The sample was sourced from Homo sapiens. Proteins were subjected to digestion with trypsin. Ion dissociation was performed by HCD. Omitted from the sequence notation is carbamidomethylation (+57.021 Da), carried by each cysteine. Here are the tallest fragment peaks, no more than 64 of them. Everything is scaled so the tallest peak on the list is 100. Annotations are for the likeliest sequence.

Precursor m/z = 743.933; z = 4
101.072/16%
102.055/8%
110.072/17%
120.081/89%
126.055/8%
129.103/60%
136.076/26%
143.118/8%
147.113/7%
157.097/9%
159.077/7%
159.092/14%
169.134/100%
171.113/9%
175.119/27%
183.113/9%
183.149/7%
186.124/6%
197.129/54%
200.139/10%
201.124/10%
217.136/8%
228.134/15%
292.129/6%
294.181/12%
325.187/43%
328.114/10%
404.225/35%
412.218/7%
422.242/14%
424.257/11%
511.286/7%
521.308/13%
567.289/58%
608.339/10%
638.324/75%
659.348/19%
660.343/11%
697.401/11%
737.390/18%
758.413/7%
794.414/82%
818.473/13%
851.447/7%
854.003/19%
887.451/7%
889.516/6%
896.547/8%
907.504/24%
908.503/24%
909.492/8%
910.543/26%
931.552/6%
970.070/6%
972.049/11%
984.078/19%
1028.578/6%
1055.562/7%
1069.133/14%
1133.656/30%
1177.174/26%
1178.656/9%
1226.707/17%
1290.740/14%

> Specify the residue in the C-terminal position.
The residue is arginine (R).

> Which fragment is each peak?
175.119 [y1] | 404.225 [y4] | 567.289 [y5] | 638.324 [y6] | 737.390 [y7] | 794.414 [y8] | 907.504 [y9] | 972.049 [y18^2+] | 1133.656 [y21^2+] | 1177.174 [y22^2+] | 1226.707 [y23^2+] | 1290.740 [y24^2+] | 197.129 [b2] | 294.181 [b3] | 521.308 [b5] | 169.134 [a2] | 129.103 [int GV-28] | 143.118 [int LG-28] | 157.097 [int GV] | 159.077 [int SA] | 171.113 [int LG] | 200.139 [int VQ-28] | 228.134 [int VQ] | 292.129 [int AYG] | 325.187 [int PVQ] | 412.218 [int QVSP] | 422.242 [int PPVQ] | 424.257 [int PVQV] | 511.286 [int PVQVS] | 608.339 [int PPVQVS] | 101.072 [immonium Q] | 120.081 [immonium F] | 136.076 [immonium Y] | 908.503 [y9 isotope]

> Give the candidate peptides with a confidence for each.
VPPVQVSPLIKLGRYSALFLGVAYGATR
How sure: near certain